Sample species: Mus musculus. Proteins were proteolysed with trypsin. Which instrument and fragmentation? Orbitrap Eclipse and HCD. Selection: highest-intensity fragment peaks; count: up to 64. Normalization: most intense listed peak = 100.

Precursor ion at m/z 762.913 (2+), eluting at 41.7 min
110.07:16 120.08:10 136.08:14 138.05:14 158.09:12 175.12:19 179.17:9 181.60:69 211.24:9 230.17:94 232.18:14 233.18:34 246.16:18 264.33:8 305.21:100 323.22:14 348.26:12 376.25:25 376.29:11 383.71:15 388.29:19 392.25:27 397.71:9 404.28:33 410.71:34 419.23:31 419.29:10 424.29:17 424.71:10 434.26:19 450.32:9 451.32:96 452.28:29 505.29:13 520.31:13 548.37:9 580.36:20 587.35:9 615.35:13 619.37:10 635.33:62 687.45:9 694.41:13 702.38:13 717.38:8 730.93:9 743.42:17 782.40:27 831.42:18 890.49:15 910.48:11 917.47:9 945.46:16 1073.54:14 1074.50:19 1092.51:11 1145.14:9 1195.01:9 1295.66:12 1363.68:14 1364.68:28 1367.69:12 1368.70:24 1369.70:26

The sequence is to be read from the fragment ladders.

The precursor ion (m/z 762.913, charge 2+) has a neutral mass of 1523.811 Da.

y ions: C-terminus first, starting mass water plus a proton (19.018):
y1 451.32: +432.30 = K(+304.21)
y2 580.36: +129.04 = E
y3 743.42: +163.06 = Y
y4 890.49: +147.07 = F
Difference between MH+ and the last y ion: 634.33 = an open gap

b ions: N-terminus first, starting mass one proton (1.007):
b1 392.25: +391.24 = S with the terminal +304.21
b2 520.31: +128.06 = Q
b3 635.33: +115.02 = D
b4 782.40: +147.07 = F
b5 945.46: +163.06 = Y
b6 1074.50: +129.04 = E
The gap from the last b ion to the whole peptide (MH+, less water) is 432.31, which corresponds to K(+304.21)

The matched peptide reads [+304.2071]-SQDFYEK[+304.2071] and has a calculated mass of 1523.812 Da.

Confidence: 0.99
Assignments: 305.21 (intact tag), 451.32 (y1), 635.33 (b3), 392.25 (b1), 782.40 (b4), 580.36 (y2), 1074.50 (b6), 743.42 (y3), 945.46 (b5), 890.49 (y4), 136.08 (imm. Y), 520.31 (b2), 120.08 (imm. F), 917.47 (a5)